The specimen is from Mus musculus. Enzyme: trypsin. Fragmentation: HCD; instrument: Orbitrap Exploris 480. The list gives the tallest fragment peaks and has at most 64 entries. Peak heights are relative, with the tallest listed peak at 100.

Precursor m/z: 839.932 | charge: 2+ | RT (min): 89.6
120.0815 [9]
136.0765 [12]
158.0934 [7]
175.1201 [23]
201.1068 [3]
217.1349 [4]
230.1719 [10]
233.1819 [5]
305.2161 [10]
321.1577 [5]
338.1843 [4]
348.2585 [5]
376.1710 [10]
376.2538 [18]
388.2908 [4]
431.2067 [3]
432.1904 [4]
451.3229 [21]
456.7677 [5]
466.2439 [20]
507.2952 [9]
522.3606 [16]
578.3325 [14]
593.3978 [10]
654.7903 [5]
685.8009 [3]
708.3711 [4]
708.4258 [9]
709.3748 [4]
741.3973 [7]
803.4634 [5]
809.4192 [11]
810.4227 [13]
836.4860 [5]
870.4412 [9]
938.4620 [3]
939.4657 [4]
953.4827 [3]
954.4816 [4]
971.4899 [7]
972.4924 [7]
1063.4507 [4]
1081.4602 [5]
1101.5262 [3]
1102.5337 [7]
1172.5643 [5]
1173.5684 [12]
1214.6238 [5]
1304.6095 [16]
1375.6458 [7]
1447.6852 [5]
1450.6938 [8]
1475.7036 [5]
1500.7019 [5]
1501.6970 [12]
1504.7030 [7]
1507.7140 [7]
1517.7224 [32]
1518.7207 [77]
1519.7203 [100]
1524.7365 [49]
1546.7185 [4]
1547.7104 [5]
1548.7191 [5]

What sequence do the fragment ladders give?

Precursor at m/z 839.932 and 2+, hence neutral mass 1677.849 Da.

y series (read from the C-terminus; start 19.018, water plus a proton):
y1 175.1201: +156.1023 = R
y2 338.1843: +163.0642 = Y
y3 466.2439: +128.0596 = Q
y5 708.3711: +242.1272 = possibly E + L/I
y6 809.4192: +101.0481 = T
y7 938.4620: +129.0428 = E
y8 1101.5262: +163.0642 = Y
y9 1172.5643: +71.0381 = A
Final y -> MH+: 506.29 = possibly A + M, or C + V, or T + T, after taking off the terminal +304.21

We read the b series from the N-terminus, starting from a proton (1.007):
b1 376.2538: +375.2465 = A with the terminal +304.21
b2 507.2952: +131.0414 = M
b3 578.3325: +71.0373 = A
b4 741.3973: +163.0648 = Y
b5 870.4412: +129.0439 = E
b6 971.4899: +101.0487 = T

Partial sequence: [TMTpro]-AMAYET<242.1272>QYR.

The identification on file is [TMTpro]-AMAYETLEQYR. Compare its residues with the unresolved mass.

LE weighs 242.127, for the gap of 242.1272.
Calculated mass 1677.836 Da; observed 1677.849 Da.

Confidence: 0.99
Fragment annotation: {"immonium Y": 136.0765, "y1-NH3": 158.0934, "y1": 175.1201, "whole tag": 305.2161, "y2-NH3": 321.1577, "y2": 338.1843, "a1": 348.2585, "b1": 376.2538, "y3": 466.2439, "b2": 507.2952, "b3": 578.3325, "y5": 708.3711, "b4": 741.3973, "y6": 809.4192, "b5": 870.4412, "y7": 938.4620, "y7 iso1": 939.4657, "b6-H2O": 953.4827, "b6-H2O iso1": 954.4816, "b6": 971.4899, "b6 iso1": 972.4924, "y8": 1101.5262, "y9": 1172.5643}